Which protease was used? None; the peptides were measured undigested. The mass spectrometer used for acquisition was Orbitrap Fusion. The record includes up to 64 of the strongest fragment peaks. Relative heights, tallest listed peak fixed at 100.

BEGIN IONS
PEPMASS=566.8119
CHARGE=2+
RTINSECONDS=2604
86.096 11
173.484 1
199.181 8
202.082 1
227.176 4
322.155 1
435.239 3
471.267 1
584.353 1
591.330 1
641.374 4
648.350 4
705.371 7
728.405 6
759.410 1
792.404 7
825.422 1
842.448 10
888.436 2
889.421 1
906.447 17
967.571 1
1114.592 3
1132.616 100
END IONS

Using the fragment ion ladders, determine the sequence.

Precursor at m/z 566.8119 and 2+, hence neutral mass 1131.609 Da.

The y series is read from the C-terminus and starts from water plus a proton (19.018):
y2 322.155: +303.137 = possibly M(+15.99) + R
y3 435.239: +113.084 = L/I
y ion 591.330: +156.091 = possibly R, or G + V
y ion 648.350: +57.020 = G
y ion 705.371: +57.021 = G
y ion 792.404: +87.033 = S
y ion 906.447: +114.043 = N
Remainder from the last y ion to MH+: 226.17 = tentatively L/I + L/I

Series: b; read from: N-terminus; start: a proton (1.007):
b2 227.176: +226.169 = tentatively L/I + L/I
b ion 967.571: +740.395 = a gap (residues unknown)
Mass difference, last b ion to MH+ minus H2O: 147.03 = M(+15.99)

Across the two ladders, b 967.571 to the complement of y 322.155: 156.10 = R

So far the sequence reads <226.169>NSGG<156.091>LRM[Oxidation], with masses in place of the unread parts. Mass does not tell L from I, so L stands for either.

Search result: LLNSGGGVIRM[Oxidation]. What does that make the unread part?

LL accounts for the 226.169 gap (calc. 226.168).
GV accounts for the 156.091 gap (calc. 156.090).
The whole peptide comes to 1131.607 Da, against 1131.609 measured.

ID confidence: very strong, 99%
Annotation:
m/z 322.155: y2
m/z 435.239: y3
m/z 591.330: y5
m/z 648.350: y6
m/z 705.371: y7
m/z 792.404: y8
m/z 906.447: y9
m/z 227.176: b2
m/z 967.571: b10
m/z 584.353: y6-CH4SO
m/z 641.374: y7-CH4SO
m/z 728.405: y8-CH4SO
m/z 842.448: y9-CH4SO
m/z 888.436: y9-H2O
m/z 889.421: y9-NH3
m/z 199.181: a2
m/z 1132.616: prec
m/z 202.082: internal-SGG
m/z 86.096: imm(L/I)